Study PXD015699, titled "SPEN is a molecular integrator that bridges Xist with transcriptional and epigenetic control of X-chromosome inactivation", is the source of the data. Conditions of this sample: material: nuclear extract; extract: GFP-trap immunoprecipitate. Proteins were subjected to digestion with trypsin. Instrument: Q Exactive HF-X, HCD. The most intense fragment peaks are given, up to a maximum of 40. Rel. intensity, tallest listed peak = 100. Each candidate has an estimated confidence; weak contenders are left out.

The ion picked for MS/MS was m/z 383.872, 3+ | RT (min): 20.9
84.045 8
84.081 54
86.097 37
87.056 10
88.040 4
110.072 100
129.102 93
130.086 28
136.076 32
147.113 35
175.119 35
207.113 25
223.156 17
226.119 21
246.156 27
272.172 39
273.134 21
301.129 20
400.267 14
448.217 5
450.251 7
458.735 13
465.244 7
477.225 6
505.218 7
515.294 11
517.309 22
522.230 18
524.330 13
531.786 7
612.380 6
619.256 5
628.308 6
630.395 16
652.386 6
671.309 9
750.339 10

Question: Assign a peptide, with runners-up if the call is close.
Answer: SYRDLDKPR
Probability correct: 0.99
Runners-up: none found

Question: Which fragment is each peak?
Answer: 175.119: y1; 272.172: y2; 400.267: y3; 515.294: y4; 450.251: y7²⁺; 531.786: y8²⁺; 522.230: b4; 750.339: b6; 84.081: Imm-K-NH3; 86.097: Imm-L/I; 88.040: Imm-D; 136.076: Imm-Y

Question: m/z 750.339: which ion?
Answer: You are looking at b6 at m/z 750.339, which corresponds to the first 6 residues (SYRDLD), charge 1+.